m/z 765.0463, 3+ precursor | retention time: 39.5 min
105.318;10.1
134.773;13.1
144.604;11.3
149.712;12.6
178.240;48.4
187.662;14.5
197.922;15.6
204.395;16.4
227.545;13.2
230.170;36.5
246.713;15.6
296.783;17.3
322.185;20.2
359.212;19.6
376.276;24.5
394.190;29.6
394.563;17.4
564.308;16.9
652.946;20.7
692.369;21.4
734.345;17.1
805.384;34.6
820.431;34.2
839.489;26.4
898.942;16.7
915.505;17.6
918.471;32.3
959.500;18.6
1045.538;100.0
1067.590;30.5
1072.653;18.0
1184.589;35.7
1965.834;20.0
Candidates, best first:
  VRETM[+15.9949]TALQSDPQQQELFR (0.90)
Chemical formula: C96H157N29O34S
Calculated monoisotopic mass: 2292.1168 Da
Cleavages seen: 8 of 18
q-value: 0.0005
Neutral mass: 2292.117 Da
Residues the ladder does not order: V1-T6, Q9-D11, P12-Q13, E16-L17, F18-R19
Peak labels:
- y2 +FR, 322.185
- y4 +EL, 564.308
- y5 +Q, 692.369
- y6 +Q, 820.431
- y8 +PQ, 1045.538
- b6, 734.345
- b7 +A, 805.384
- b8 +L, 918.471
- b7-H2O++, 394.190
- b11-CH4SO, 1184.589

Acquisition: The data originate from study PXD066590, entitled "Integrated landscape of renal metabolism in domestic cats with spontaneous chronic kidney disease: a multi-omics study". Sample organism: Felis catus. Experimental condition: material: kidney cortex. Protein cleavage by trypsin. The peptides were measured on Orbitrap Fusion Lumos.